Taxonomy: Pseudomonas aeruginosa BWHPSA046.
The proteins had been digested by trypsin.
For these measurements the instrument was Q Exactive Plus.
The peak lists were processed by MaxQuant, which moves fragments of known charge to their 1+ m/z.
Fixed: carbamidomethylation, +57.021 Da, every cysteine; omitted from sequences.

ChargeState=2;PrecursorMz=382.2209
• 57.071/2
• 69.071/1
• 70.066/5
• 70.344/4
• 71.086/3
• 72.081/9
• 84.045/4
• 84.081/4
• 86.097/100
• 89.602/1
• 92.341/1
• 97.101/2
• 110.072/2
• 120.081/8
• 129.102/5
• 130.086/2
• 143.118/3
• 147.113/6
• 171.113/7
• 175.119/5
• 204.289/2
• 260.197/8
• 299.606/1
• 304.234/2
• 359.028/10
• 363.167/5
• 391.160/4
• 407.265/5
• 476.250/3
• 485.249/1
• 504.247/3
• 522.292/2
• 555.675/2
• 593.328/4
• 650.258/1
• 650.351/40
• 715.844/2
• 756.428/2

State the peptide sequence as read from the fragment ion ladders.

Precursor m/z = 382.2209, charge = 2+, neutral mass = 762.427 Da.

y ladder (C-terminus first), start = water + proton (19.018):
y1 147.113: +128.095 = K
y2 260.197: +113.084 = L/I
y3 407.265: +147.068 = F
y4 522.292: +115.027 = D
y5 593.328: +71.036 = A
y6 650.351: +57.023 = G
Step from the final y ion to the whole peptide (MH+): 113.08 = L/I

Here is the b series, read from the N-terminus and starting from a proton (1.007):
b2 171.113: +170.106 = possibly A + V, or G + L/I
b? 504.247: +333.134 = possibly F + W, or M(+15.99) + W
Gap between the last b ion and the whole peptide (MH+, less water): 241.18 = possibly K + L/I

LGADFLK is the matched peptide, and its calculated mass is 762.428 Da. Caveat: nothing in these steps tells L from I.

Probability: 99%
Labelled peaks: y1 +K 147.113, y2 +L 260.197, y3 +F 407.265, y4 +D 522.292, y5 +A 593.328, y6 +G 650.351, b2 +LG 171.113, b5 +ADF 504.247, y1-H2O 129.102, y1-NH3 130.086, a2 143.118, a5 476.250, int(GADF) 391.160, Imm-K-NH3 84.081, Imm-L/I 86.097, Imm-F 120.081